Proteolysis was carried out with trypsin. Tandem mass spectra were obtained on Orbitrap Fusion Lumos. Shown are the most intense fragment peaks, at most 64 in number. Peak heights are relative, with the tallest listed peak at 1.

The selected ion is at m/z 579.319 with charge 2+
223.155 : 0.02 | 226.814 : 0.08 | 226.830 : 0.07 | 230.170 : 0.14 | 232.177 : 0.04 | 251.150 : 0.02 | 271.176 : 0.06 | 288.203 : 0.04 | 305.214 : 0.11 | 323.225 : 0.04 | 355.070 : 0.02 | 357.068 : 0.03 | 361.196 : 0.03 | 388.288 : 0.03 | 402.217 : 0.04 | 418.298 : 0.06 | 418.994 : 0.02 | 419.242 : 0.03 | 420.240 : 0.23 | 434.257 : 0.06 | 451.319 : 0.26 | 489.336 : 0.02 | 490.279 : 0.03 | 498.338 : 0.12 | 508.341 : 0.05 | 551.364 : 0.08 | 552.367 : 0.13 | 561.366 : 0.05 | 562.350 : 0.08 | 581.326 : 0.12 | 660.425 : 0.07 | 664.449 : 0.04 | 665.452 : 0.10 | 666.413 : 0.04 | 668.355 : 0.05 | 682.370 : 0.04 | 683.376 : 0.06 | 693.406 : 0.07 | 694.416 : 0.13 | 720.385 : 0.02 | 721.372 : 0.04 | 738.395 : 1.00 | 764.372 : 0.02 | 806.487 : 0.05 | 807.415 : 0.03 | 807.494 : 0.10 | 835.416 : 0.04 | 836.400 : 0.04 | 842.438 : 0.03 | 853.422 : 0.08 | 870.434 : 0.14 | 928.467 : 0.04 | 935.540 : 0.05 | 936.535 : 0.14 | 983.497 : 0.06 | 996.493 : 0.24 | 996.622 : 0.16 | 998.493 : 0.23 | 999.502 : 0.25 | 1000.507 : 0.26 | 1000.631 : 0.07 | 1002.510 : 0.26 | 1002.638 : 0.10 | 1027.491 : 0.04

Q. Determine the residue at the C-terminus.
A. It is arginine (R).

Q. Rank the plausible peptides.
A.
1. [+304.2071]-N[+0.9840]FTAMLR	0.95

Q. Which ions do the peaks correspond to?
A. y6 738.395, b1 420.240, b5 870.434, whole tag 305.214, y2-NH3 271.176, b3 668.355, y3-NH3 402.217, y2 288.203, y4 490.279, y3 419.242, a5 842.438, y6-H2O 720.385

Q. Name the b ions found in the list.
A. b1, b3 and b5.

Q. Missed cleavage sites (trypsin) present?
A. None present.

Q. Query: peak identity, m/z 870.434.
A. m/z 870.434 is labelled b5, which refers to the first 5 residues (NFTAM), charge 1+.